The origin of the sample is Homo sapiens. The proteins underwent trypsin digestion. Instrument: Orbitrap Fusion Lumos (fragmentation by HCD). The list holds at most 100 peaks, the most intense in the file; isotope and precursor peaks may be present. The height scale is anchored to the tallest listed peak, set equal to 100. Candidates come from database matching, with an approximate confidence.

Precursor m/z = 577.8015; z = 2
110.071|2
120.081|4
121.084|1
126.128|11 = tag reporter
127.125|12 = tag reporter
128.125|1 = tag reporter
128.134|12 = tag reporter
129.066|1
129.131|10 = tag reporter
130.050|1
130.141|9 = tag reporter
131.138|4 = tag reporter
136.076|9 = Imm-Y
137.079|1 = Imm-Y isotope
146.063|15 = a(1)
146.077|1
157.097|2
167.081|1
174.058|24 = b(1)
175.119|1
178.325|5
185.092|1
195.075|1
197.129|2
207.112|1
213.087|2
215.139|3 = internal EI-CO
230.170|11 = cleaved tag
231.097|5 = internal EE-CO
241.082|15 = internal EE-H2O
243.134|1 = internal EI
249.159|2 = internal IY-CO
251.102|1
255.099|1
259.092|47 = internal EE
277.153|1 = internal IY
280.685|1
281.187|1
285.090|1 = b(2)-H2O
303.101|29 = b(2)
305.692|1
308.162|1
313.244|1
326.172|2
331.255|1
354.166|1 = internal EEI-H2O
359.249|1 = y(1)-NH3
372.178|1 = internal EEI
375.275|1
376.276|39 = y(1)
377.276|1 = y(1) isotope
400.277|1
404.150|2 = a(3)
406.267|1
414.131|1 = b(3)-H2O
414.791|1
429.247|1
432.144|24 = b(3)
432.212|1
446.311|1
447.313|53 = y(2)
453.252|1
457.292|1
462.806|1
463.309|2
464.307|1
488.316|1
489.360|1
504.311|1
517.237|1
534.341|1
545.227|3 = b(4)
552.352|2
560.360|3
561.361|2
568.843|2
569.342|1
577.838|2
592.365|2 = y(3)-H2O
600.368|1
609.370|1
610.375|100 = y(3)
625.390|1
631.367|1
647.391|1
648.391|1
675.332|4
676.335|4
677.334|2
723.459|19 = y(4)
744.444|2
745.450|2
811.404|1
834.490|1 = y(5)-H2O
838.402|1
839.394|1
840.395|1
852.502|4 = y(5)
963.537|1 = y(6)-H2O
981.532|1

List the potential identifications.
[Acetyl]-MEEIYAK[TMT6plex]
Confidence: very high
Likely interfering peptide: [TMT6plex]-GIC[Carbamidomethyl]DYFPSPSK[TMT6plex], 3+, precursor 576.97. Ions: b(2) 400.277, y(2) 463.309, y(3) 560.360, y(4) 647.391, b(4) 675.332, y(5) 744.444